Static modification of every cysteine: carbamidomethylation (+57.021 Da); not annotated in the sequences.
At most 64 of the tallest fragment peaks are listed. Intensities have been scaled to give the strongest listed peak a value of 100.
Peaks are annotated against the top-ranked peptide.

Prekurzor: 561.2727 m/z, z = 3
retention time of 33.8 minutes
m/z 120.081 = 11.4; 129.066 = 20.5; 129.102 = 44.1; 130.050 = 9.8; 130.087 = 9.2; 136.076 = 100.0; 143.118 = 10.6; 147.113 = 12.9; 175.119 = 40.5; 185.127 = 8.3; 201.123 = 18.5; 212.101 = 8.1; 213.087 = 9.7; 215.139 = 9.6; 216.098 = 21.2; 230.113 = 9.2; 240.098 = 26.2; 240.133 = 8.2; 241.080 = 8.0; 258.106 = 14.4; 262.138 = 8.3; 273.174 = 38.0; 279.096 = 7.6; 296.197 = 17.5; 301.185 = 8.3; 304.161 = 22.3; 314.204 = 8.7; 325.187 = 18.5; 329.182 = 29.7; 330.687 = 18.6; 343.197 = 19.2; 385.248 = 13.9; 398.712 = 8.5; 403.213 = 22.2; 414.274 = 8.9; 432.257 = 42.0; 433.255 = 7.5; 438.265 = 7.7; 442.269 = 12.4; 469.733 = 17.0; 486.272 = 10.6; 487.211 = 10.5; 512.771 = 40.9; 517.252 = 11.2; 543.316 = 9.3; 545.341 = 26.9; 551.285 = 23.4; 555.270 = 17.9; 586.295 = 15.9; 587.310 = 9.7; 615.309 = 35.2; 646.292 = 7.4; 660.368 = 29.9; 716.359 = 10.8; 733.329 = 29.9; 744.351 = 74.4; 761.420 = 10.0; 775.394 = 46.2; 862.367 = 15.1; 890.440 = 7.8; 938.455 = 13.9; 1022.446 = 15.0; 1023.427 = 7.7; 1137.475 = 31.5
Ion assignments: imm. Y at 136.076 | y1 at 175.119 | y4^2 at 273.174 | int. YD at 279.096 | y2 at 304.161 | y5^2 at 330.687 | y3 at 432.257 | y7^2 at 469.733 | b4 at 486.272 | y4 at 545.341 | prec-H2O^3 at 555.270 | b5 at 615.309 | y5 at 660.368 | a6 at 716.359 | b6 at 744.351 | y6 at 775.394 | y7 at 938.455 | b8 at 1022.446 | b9 at 1137.475
Suggested sequence: LRDTEEYDDLKER
Assignment confidence: secure
Also possible: nothing close
Modifications: none
Molecular formula: C70H112N20O28
Theoretical neutral mass: 1680.7955 Da
Bonds covered: 9 of 12
Order not shown by the fragments: L1-T4

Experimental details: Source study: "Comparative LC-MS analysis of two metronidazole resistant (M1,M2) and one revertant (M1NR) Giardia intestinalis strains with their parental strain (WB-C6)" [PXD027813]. Sample origin: Giardia lamblia ATCC 50803. Recorded for this sample: material: trophozoite cells; medium: TYI-S-33; strain: WB-C6; genotype: parental, metronidazole sensitive. The protein sample was treated with trypsin for digestion. Recorded with HCD fragmentation (instrument: Q Exactive Plus).